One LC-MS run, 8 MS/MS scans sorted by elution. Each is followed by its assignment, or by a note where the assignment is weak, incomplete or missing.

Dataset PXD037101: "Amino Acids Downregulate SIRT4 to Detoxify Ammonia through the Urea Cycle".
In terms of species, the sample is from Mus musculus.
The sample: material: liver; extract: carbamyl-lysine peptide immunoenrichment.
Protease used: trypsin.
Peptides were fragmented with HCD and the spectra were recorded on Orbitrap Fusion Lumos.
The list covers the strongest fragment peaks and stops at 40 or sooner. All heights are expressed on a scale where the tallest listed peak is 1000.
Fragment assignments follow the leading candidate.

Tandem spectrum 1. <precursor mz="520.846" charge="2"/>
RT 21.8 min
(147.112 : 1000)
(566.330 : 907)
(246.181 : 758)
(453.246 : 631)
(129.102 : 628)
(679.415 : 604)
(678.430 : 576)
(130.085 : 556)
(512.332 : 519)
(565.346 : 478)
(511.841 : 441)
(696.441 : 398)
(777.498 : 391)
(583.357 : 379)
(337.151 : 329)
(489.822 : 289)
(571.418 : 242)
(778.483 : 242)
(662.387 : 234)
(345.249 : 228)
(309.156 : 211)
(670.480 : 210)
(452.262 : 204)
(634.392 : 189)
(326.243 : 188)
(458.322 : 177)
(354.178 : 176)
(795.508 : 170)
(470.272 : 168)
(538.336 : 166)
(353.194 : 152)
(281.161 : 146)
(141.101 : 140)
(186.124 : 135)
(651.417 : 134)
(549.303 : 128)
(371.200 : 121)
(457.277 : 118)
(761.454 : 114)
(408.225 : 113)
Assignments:
  147.112 y1+
  566.330 b5-NH3+
  246.181 y2+
  453.246 b4-NH3+
  129.102 y1-H2O+
  679.415 b6-NH3+
  678.430 b6-H2O+
  130.085 y1-NH3+
  512.332 parent-NH3++
  565.346 b5-H2O+
  511.841 parent-H2O++
  696.441 b6+
  777.498 b7-H2O+
  583.357 b5+
  571.418 y5+
  778.483 b7-NH3+
  345.249 y3+
  670.480 y6+
  452.262 b4-H2O+
  326.243 int(VII)
  354.178 b3-NH3+
  795.508 b7+
  470.272 b4+
  353.194 b3-H2O+
  371.200 b3+
First choice: QGK(cam)VIIVVK (prob. 65%) / (cam)-QGKVIIVVK (prob. 5%)
Positional isomers that this scan does not fully resolve.

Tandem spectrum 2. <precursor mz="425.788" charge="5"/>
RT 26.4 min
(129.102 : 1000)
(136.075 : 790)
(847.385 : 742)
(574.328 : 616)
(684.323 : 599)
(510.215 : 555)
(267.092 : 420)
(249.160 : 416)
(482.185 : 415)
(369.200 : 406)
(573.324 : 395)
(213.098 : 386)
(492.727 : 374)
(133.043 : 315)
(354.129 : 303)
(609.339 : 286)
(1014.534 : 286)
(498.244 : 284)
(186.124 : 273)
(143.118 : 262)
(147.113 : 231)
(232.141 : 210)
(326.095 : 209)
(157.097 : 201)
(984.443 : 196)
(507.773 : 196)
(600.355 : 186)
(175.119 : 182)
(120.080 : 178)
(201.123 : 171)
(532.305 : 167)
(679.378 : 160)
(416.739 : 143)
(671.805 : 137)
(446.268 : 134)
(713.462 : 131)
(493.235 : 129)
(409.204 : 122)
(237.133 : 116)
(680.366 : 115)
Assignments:
  129.102 int(VG-CO)
  136.075 Y immonium
  847.385 y6+
  684.323 y5+
  510.215 b5+
  267.092 b2-H2O+
  369.200 y3+
  492.727 y7++
  133.043 C(cam) immonium
  498.244 y4+
  232.141 y2+
  157.097 int(VG)
  984.443 y7+
  175.119 y1+
  671.805 y11++
  237.133 int(VH)
First choice: M(ox)HS(-h2o)VGIC(cam)GSDVHYWEHGR (prob. 65%)

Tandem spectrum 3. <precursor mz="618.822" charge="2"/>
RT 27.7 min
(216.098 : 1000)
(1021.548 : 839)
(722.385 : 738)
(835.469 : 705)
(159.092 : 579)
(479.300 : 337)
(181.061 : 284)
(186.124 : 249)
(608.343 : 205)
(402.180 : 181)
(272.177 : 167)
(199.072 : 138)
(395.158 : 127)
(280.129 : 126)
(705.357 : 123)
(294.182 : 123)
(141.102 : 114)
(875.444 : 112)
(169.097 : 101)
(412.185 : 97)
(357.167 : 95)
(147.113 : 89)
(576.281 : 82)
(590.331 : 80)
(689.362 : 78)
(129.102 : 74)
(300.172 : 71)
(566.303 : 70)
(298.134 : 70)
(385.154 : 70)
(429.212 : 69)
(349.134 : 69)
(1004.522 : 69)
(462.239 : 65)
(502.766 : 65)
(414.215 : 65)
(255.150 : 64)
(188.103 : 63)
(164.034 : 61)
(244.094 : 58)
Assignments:
  216.098 b2+
  1021.548 y7+
  722.385 y5+
  835.469 y6+
  159.092 W immonium
  479.300 y3+
  608.343 y4+
  402.180 b3+
  272.177 int(WL-CO)
  199.072 b2-NH3+
  705.357 y5-NH3+
  294.182 y2+
  147.113 y1+
  576.281 int(NEK(cam)F)
  590.331 y4-H2O+
  129.102 y1-H2O+
  300.172 int(WL)
  566.303 y8-H2O++
  385.154 b3-NH3+
  429.212 int(NEK(cam))
  1004.522 y7-NH3+
  462.239 int(EK(cam)F)
  502.766 y7-NH3++
  414.215 int(WLN)
  188.103 a2+
  244.094 int(NE)
First choice: SQWLNEK(cam)FK (prob. 75%)

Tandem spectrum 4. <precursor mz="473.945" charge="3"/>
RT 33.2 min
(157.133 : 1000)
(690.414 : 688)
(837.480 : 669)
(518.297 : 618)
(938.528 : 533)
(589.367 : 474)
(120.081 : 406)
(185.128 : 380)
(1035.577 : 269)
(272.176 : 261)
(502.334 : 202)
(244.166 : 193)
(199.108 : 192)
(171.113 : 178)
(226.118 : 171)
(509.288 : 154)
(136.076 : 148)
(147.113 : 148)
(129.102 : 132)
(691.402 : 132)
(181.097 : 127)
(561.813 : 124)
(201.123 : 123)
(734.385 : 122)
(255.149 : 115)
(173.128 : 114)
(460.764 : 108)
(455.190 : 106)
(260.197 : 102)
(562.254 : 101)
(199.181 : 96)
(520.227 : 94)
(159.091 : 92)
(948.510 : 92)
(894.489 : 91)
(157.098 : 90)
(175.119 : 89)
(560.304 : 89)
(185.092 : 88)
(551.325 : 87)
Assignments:
  157.133 a2+
  690.414 y6+
  837.480 y7+
  518.297 y9++
  938.528 y8+
  589.367 y5+
  120.081 F immonium
  185.128 b2+
  1035.577 y9+
  502.334 y4+
  199.108 int(PT)
  171.113 int(PT-CO)
  509.288 y9-H2O++
  147.113 y1+
  129.102 y1-H2O+
  181.097 int(PT-H2O)
  561.813 y10++
  201.123 int(LS)
  173.128 int(LS-CO)
  460.764 y8-H2O++
  260.197 y2+
  157.098 int(SP-CO)
  185.092 int(SP)
First choice: ALLSPTFTSGK(cam)LK (prob. 75%)

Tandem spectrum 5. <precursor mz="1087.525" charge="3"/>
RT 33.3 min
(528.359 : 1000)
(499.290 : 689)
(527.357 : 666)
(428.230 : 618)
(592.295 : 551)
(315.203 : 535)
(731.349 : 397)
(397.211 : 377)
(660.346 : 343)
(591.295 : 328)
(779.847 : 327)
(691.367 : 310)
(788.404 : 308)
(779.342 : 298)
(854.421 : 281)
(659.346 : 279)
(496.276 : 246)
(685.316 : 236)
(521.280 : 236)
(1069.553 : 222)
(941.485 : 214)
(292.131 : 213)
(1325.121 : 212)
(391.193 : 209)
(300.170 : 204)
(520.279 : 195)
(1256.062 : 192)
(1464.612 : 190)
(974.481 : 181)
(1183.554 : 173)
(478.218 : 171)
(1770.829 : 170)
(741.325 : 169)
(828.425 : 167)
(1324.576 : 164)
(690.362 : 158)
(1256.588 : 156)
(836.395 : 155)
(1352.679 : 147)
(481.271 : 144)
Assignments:
  499.290 y5+
  315.203 y3+
  731.349 b6+
  779.847 b14++ isotope
  779.342 b14++
  685.316 b12++
  1183.554 b10+
  478.218 b8++
  1352.679 y13+
  481.271 y5-H2O+
First choice: RPFTNDHSLDEGMGLVHSNTATEHIPSPAK with an M+2 precursor (prob. 85%) / RPFTNDHSLDEGMGLVHSN(deam)TATEHIPSPAK with an M+1 precursor (prob. 5%)
Either deamidation, or the instrument picked a heavier isotope.
Theoretical neutral mass: 3257.5524 Da

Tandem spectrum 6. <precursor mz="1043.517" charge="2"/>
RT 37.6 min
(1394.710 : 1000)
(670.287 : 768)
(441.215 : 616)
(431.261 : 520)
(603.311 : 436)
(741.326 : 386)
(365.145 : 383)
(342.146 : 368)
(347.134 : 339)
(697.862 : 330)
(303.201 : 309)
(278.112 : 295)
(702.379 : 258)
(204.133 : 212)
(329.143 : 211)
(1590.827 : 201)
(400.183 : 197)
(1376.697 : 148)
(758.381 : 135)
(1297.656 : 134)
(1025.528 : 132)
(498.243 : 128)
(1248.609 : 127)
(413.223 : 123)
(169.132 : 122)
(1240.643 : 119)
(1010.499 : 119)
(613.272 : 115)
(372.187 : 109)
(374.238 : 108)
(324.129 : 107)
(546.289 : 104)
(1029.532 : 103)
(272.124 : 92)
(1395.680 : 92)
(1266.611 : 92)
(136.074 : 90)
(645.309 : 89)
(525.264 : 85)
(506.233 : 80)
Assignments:
  1394.710 y13+
  365.145 b3+
  347.134 b3-H2O+
  697.862 y13++
  278.112 b2+
  1590.827 y15+
  1376.697 y13-H2O+
  758.381 y6+
  1297.656 y12+
  1240.643 y11+
  1029.532 y9+
  136.074 Y immonium
  645.309 y5+
First choice: YNSMPVPGPNGTILMETHK (prob. 90%)
Theoretical neutral mass: 2085.0023 Da

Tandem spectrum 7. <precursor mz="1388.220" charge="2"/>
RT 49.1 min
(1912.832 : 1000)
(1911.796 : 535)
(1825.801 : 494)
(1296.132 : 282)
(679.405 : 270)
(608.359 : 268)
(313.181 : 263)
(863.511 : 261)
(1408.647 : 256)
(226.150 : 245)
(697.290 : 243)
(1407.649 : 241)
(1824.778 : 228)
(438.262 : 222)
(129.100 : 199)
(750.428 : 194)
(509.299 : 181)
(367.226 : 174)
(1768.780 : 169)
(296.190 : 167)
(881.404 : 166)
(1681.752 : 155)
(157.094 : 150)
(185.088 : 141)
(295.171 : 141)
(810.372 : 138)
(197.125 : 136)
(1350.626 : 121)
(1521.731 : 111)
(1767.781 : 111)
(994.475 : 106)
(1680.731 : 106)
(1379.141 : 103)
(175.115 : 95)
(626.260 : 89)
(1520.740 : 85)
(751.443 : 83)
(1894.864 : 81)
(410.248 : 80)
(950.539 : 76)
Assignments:
  679.405 b7+
  313.181 b3+
  863.511 b9+
  697.290 y5+
  509.299 b5+
  157.094 a2+
  185.088 b2+
  295.171 b3-H2O+
  810.372 y6+
  175.115 y1+
  626.260 y4+
First choice: SPKPVVAAISGSC(cam)LGGGLELAIAC(cam)QYR with an M+1 precursor (prob. 60%)

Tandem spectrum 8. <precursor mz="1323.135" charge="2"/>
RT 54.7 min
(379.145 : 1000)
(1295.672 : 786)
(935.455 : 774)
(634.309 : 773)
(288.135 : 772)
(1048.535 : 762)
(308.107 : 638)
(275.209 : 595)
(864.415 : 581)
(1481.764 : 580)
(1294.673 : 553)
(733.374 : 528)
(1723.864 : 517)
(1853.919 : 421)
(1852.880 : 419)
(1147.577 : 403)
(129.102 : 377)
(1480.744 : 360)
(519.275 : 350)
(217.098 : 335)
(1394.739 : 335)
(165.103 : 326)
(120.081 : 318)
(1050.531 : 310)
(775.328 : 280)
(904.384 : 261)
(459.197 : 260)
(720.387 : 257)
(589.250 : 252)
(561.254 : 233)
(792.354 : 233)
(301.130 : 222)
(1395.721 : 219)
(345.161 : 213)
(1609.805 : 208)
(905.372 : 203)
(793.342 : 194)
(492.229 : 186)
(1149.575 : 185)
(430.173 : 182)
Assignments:
  379.145 b3+
  1295.672 y11+ isotope
  935.455 y8+
  634.309 y5+
  1048.535 y9+
  308.107 b2+
  275.209 y2+
  864.415 y7+
  1294.673 y11+
  733.374 y6+
  1723.864 y15+
  129.102 y1-H2O+
  519.275 y4+
  120.081 F immonium
  775.328 b6-NH3+
  589.250 b5-NH3+
  792.354 b6+
  301.130 int(NW)
  345.161 int(C(cam)AL)
  1609.805 y14+
  492.229 b4+
  430.173 int(NWE)
First choice: FC(cam)ALNWENQ(deam)SVFVLAMVDEDKK with an M+1 precursor (prob. 35%) / FC(cam)ALNWEN(deam)QSVFVLAMVDEDKK with an M+1 precursor (prob. 30%) / FC(cam)ALNWENQSVFVLAMVDEDKK with an M+2 precursor (prob. 25%)
Either deamidation, or the instrument picked a heavier isotope.